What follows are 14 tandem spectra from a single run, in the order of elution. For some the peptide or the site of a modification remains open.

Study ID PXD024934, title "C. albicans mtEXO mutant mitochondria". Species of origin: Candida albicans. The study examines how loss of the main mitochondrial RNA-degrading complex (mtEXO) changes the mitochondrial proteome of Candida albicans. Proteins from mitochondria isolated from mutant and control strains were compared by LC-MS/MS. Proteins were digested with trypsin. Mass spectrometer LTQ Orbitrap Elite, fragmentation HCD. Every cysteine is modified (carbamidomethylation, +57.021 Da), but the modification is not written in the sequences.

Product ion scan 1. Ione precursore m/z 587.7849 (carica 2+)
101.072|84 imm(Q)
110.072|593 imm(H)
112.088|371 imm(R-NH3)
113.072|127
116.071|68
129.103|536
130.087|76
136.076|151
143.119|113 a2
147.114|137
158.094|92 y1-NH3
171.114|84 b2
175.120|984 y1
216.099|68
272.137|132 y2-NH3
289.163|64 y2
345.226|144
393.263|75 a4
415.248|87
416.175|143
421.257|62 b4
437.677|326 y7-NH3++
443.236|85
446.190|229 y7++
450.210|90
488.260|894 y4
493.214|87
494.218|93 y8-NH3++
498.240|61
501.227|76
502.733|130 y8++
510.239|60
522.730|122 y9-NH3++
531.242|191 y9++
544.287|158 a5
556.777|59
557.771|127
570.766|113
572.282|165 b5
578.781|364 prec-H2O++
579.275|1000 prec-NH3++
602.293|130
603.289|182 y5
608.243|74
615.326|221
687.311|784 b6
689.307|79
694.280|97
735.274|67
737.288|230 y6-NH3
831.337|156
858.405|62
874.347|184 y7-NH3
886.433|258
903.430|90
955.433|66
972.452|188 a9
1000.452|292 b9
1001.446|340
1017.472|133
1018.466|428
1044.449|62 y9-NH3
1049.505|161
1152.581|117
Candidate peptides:
1. LGIHEDAQNR with a sodium ion in place of a proton (+21.982 Da); the site is not settled [90%]

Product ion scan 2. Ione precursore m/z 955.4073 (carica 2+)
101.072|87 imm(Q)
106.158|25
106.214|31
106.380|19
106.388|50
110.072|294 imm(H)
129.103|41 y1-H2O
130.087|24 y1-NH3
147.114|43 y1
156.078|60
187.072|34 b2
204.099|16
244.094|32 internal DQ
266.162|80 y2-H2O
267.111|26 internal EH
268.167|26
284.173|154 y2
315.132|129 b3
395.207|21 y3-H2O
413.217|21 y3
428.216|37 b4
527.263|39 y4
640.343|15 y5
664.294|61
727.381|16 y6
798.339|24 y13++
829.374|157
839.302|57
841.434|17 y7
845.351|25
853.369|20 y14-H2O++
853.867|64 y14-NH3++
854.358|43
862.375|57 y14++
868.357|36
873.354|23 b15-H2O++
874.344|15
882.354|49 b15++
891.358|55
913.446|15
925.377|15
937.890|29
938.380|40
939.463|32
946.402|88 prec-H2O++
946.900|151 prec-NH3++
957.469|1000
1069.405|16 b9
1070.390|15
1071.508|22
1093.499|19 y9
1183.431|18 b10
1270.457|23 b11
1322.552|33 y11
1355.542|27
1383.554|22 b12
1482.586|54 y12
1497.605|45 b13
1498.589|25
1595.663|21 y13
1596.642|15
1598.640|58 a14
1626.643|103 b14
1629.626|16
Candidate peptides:
1. ADQLCNDTENSLNEHK, carrying a sodium ion in place of a proton (+21.982 Da) at an undetermined site [90%]

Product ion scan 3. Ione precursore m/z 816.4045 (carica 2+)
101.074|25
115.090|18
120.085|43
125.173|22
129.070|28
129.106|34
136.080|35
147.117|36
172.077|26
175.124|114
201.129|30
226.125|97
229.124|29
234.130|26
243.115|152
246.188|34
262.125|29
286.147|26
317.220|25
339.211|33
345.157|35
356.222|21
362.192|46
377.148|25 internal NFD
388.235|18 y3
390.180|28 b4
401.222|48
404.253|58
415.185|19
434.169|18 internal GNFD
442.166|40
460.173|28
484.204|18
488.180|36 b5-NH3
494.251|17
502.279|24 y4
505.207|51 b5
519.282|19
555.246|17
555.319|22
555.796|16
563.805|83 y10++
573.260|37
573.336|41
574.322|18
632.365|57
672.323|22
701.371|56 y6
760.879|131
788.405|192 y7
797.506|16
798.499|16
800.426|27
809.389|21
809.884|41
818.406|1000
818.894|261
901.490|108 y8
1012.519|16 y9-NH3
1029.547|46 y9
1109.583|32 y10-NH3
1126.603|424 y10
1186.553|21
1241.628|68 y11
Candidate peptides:
1. AGNFDPQLSQANNVR as its M+1 isotope [99%]

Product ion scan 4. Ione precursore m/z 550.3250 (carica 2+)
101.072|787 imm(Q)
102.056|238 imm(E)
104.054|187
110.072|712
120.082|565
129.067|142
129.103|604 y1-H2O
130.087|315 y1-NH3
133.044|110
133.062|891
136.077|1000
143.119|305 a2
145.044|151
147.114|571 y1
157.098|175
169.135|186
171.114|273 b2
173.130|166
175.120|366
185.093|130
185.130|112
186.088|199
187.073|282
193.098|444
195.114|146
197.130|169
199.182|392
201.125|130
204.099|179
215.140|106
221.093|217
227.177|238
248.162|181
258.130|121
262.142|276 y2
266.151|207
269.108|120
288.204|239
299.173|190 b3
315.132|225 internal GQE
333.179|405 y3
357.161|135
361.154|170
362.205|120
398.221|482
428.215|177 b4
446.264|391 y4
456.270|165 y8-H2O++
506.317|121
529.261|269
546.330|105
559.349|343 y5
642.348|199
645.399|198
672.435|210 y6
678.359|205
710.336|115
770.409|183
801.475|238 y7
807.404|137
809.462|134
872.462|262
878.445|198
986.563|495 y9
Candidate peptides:
1. IGQEILLADK [99%]

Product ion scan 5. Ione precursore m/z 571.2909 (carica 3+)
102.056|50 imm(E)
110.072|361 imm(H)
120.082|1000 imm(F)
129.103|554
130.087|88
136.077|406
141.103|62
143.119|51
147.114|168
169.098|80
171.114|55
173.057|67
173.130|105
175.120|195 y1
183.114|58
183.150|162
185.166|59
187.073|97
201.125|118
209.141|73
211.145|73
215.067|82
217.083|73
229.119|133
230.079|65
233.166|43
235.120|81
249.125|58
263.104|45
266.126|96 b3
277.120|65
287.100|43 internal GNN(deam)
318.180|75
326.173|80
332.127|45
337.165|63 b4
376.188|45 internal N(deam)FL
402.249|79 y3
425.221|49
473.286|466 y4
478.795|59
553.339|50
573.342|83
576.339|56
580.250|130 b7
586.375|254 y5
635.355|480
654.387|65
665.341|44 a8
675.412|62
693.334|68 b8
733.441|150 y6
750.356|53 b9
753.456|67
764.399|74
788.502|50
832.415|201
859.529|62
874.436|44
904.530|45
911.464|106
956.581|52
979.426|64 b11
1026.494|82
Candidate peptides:
1. GAHAGEGLGNN(deam)FLANIR [60%]
2. GAHAGEGLGN(deam)NFLANIR [40%]
The fragments leave the site open.

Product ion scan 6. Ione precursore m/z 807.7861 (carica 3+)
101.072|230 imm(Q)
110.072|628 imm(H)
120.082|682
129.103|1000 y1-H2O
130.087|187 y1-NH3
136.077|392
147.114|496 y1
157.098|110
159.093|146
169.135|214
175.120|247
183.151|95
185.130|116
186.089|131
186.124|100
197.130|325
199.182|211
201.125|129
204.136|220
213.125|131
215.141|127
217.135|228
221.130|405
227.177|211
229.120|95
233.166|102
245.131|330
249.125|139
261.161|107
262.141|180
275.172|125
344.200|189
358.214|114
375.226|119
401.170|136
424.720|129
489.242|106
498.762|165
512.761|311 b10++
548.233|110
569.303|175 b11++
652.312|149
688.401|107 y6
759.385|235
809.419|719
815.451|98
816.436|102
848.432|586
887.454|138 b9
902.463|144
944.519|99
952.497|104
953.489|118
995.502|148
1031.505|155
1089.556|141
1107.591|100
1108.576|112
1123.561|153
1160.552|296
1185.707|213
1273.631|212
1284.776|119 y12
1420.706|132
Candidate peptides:
1. KVGGTIDDTHLVN(deam)GIVLTQNVVK [75%]
2. none of these [25%]

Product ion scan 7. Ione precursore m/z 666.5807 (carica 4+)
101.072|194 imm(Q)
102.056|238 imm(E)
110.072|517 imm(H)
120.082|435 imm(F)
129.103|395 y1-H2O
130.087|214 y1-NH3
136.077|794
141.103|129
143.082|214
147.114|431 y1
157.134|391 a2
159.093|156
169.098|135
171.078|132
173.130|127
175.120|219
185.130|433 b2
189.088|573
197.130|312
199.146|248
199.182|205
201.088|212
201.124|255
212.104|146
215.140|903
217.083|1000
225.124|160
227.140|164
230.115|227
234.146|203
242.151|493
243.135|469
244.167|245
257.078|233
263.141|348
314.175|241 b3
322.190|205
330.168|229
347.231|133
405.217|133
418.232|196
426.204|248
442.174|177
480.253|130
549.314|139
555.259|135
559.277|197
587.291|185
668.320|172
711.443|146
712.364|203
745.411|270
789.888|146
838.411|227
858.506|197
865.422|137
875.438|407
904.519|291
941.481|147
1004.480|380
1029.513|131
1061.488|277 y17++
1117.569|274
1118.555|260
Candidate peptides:
1. IAEIIDCESTNREEFIHDLQTK as its M+2 isotope [45%]
2. KFKSDNHHHHINNNNNGGNHLSK [15%]
3. none of these [40%]
More than one sequence is compatible with the scan.

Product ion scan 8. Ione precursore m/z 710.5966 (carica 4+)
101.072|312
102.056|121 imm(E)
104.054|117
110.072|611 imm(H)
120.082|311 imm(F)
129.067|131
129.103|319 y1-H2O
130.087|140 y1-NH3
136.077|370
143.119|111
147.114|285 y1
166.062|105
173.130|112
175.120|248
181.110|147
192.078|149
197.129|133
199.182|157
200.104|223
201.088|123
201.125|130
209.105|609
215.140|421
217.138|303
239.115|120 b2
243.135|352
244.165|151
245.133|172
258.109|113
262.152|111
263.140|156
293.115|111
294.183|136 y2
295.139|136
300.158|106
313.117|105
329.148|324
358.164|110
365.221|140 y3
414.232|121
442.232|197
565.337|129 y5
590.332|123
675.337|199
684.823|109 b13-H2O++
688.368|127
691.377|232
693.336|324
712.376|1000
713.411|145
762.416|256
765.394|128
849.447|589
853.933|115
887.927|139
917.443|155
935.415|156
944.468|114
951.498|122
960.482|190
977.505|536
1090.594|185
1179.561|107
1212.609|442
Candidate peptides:
1. HTESGATHLHLDSPNDSNNVFSIAFK as its M+1 isotope [55%]
2. none of these [45%]

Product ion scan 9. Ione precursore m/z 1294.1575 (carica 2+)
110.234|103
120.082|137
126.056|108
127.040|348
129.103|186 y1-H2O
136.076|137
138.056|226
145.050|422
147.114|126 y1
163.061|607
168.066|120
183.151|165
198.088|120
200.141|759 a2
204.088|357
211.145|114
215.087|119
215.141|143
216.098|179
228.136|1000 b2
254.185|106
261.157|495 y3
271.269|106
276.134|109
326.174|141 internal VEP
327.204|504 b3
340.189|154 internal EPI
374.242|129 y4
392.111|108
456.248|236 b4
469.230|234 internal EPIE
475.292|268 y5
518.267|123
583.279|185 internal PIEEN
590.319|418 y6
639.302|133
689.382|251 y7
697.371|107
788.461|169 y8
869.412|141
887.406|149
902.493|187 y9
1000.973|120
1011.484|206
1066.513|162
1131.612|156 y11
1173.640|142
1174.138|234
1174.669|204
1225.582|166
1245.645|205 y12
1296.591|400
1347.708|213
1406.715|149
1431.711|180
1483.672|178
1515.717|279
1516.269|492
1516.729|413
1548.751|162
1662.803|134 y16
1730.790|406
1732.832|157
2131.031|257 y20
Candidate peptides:
1. NIVEPIEENTTTNTQNVVDTIGGK as its M+1 isotope [98%]

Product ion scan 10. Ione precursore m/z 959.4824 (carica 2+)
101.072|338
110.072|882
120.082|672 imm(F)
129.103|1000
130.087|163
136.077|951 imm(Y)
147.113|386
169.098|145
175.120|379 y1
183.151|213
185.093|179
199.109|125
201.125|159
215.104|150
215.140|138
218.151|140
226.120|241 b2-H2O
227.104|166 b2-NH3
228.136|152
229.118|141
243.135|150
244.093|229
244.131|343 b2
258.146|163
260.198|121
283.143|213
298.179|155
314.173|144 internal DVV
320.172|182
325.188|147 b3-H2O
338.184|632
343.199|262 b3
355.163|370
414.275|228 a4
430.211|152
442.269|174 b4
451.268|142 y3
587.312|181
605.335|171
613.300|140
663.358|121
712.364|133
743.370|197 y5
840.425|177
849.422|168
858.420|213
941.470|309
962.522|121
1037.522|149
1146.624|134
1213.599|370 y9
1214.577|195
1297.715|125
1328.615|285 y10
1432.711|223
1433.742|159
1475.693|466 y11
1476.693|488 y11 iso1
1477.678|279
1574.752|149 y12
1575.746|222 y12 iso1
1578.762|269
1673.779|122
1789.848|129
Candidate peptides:
1. KDVVFDNNELYEYLR as its M+1 isotope [98%]

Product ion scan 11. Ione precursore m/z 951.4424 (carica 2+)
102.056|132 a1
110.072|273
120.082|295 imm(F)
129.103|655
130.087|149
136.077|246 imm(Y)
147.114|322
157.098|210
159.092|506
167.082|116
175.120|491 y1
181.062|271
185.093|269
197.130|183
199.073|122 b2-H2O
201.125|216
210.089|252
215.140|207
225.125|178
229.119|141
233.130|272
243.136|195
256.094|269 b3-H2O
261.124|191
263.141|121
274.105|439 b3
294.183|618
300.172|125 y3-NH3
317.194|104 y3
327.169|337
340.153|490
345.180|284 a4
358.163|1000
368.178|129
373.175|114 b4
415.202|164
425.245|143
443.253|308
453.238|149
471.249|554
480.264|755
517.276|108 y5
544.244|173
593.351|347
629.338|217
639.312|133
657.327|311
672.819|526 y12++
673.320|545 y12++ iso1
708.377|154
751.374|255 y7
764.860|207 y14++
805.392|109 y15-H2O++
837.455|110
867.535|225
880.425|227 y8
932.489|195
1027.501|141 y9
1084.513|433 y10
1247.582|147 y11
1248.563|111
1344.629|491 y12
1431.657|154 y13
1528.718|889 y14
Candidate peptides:
1. ESGVPSPYGFESFAEAAR as its M+1 isotope [99%]

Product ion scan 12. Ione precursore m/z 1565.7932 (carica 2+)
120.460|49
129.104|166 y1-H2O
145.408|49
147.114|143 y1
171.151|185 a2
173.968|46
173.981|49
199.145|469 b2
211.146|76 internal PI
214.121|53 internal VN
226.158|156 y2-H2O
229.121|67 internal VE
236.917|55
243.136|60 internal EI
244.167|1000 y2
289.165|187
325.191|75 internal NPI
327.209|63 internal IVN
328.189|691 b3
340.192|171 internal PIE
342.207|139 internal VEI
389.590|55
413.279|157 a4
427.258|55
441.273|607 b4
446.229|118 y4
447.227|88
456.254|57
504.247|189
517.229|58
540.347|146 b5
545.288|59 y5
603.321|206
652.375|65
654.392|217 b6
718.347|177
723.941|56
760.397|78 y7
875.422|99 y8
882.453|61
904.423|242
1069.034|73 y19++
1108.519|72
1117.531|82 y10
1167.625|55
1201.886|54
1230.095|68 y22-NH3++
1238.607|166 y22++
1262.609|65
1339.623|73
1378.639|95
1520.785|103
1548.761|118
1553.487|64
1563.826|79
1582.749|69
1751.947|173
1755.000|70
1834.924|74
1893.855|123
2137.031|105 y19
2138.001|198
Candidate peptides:
1. VVEIVNPIEPDLDNHNLTEIDTNVSDPK as its M+1 isotope [98%]

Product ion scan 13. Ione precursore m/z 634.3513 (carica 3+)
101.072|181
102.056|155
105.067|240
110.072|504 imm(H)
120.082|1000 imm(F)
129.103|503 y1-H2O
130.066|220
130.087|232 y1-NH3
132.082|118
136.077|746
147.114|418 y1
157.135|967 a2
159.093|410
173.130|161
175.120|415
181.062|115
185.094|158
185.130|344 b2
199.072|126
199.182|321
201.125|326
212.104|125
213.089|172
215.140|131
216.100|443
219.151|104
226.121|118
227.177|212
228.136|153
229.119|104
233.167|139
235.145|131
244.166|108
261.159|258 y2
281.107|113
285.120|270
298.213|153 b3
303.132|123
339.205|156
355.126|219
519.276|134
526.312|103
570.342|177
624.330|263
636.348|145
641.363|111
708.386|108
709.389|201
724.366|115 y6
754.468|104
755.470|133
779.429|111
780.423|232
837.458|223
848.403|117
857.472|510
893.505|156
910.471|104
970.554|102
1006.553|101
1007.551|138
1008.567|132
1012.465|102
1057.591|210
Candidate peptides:
1. AIILIHGFPDVNTTFNK as its M+1 isotope [45%]
2. none of these [55%]

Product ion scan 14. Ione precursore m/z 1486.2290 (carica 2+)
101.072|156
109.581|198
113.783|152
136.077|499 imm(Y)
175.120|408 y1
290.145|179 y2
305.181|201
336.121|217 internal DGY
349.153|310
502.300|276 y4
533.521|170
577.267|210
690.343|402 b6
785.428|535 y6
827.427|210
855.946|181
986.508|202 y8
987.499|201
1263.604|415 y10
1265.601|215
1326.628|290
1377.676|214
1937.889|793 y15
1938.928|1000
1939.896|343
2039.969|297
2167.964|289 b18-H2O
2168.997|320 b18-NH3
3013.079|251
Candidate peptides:
1. IIDGYQIETPDYWLNYSNPWVIDR as its M+1 isotope [90%]